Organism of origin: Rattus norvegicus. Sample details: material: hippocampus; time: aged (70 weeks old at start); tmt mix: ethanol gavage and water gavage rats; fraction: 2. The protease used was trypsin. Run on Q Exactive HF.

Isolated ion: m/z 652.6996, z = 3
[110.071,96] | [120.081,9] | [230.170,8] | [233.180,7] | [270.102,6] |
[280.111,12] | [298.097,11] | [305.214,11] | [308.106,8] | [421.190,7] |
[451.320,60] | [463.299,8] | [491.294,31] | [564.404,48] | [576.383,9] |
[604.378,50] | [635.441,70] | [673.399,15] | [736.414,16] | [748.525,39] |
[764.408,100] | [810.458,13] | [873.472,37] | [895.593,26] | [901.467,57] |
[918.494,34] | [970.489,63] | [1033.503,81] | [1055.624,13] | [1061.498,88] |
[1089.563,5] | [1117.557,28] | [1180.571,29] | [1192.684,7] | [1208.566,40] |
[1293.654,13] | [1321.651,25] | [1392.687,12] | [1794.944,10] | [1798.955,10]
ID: [TMTpro]-WIC[Carbamidomethyl]HC[Carbamidomethyl]FLALK[TMTpro], 99%
PTMs: a TMTpro tag on the N-terminus, carbamidomethylation on C3, carbamidomethylation on C5 and a TMTpro tag on K10 | Chemical formula: C79[13C]14H144N18[15N]4O19S2 | Mass error: -0.0 ppm | Bond coverage: 9 of 9 | From protein: Numb-like protein (Numbl, A1L1I3) | Position in protein: 169-178 | Precursor neutral mass: 1955.077 Da | Order taken from the database: none
Matched peaks:
ion	m/z
b3	764.408
immonium H	110.071
b5	1061.498
a5	1033.503
y3	635.441
y1	451.320
b4	901.467
b2	604.378
y2	564.404
b6	1208.566
y4	748.525
a4	873.472
b1	491.294
a6	1180.571
y5	895.593
b7	1321.651
a3	736.414
y6	1055.624
a7	1293.654
internal C[Carbamidomethyl]F-CO	280.111
b8	1392.687
whole tag	305.214
internal C[Carbamidomethyl]H	298.097
immonium F	120.081
a2	576.383
a1	463.299
internal C[Carbamidomethyl]F	308.106
y7	1192.684
internal C[Carbamidomethyl]FL	421.190
internal C[Carbamidomethyl]H-CO	270.102